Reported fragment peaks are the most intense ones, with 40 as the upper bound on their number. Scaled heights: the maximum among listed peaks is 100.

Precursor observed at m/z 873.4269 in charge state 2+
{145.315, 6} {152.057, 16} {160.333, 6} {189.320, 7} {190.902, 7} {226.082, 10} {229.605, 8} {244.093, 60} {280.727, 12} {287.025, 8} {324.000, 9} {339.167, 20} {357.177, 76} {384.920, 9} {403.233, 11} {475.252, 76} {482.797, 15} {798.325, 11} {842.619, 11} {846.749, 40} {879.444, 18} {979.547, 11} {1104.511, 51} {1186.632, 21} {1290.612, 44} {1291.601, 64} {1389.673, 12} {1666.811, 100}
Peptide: QDIVSVLEEEEPSSGK
Estimated confidence: 0.90
Calculated mass: 1744.8367 Da | Precursor mass error: +1.5 ppm | Bonds covered: 5 of 15 | From protein: Zinc finger protein 37 (Zfp37, P17141) | Observed mass: 1744.839 Da
Peak identities: b2-H2O (226.08), b2 (244.09), b3-H2O (339.17), b3 (357.18), y5 (475.25), y10 (1104.51), y12 (1290.61), y13 (1389.67)

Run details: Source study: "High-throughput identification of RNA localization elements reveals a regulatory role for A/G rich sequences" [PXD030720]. Sample origin: Mus musculus. The digest was prepared with trypsin. Analysis was carried out on Q Exactive HF. Charge deconvolution was applied to those fragments whose charge was readable.